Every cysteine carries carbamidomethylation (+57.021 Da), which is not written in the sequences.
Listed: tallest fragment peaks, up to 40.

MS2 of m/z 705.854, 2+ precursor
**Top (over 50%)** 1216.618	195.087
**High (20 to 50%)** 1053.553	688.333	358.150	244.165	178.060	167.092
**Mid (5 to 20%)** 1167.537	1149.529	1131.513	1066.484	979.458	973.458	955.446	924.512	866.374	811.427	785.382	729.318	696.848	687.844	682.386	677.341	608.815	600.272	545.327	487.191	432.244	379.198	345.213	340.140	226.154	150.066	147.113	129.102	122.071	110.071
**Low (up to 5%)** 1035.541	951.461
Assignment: GHYELEHLSTPK, probability 99%
Mods: none
Elemental formula: C63H95N17O20
Calculated monoisotopic mass: 1409.6939 Da
Matched intensity: 82%
Bonds covered: 11 of 11
Protein match: Snurportin-1 (SNUPN, O95149)
Residues: 332-343
Species: Homo sapiens
Neutral mass: 1409.693 Da
Order not shown by the fragments: none
Fragment assignments: {"imm H": 110.071, "y_1-H2O": 129.102, "y_1": 147.113, "a_2": 167.092, "b_2": 195.087, "y_2-H2O": 226.154, "y_2": 244.165, "b_3-H2O": 340.140, "y_3": 345.213, "b_3": 358.150, "y_4": 432.244, "b_4": 487.191, "y_5": 545.327, "b_5": 600.272, "y_10 2+": 608.815, "y_11 2+": 677.341, "y_6": 682.386, "precursor-H2O 2+": 696.848, "b_6": 729.318, "y_7": 811.427, "b_7": 866.374, "y_8": 924.512, "a_8": 951.461, "b_8": 979.458, "y_9-H2O": 1035.541, "y_9": 1053.553, "b_9": 1066.484, "b_10-H2O": 1149.529, "b_10": 1167.537, "y_10": 1216.618}

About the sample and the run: Sample: Homo sapiens. Dissociation method: HCD.